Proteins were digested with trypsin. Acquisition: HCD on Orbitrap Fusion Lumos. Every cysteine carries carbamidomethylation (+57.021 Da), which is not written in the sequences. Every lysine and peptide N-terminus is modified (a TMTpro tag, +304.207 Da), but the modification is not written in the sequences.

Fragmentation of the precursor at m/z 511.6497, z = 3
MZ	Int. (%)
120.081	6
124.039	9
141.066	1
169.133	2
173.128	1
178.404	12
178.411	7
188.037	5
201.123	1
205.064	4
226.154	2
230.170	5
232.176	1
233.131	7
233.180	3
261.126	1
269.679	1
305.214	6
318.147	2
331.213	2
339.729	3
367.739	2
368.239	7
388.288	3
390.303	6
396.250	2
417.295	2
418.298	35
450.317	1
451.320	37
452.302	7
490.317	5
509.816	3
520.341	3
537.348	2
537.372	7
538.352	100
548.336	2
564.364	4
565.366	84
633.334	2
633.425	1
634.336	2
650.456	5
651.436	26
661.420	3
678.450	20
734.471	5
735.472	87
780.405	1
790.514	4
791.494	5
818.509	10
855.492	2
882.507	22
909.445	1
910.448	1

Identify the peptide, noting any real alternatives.
LFIGM(ox)ISK (99%)

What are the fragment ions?
y1 at 451.320, y2 at 538.352, y2^2 at 269.679, y3 at 651.436, y5 at 855.492, b1 at 418.298, b2 at 565.366, b3 at 678.450, b4 at 735.472, b5 at 882.507, y2-H2O at 520.341, y3-H2O at 633.425, y4-CH4SO at 734.471, y5-CH4SO at 791.494, b5-CH4SO at 818.509, a1 at 390.303, a2 at 537.372, a3 at 650.456, parent-CH4SO^3 at 490.317, int. IS-CO at 173.128, int. IS at 201.123, int. GM(ox) at 205.064, int. M(ox)I-CO at 233.131, int. M(ox)I at 261.126, int. IGM(ox) at 318.147, immonium F at 120.081, intact tag at 305.214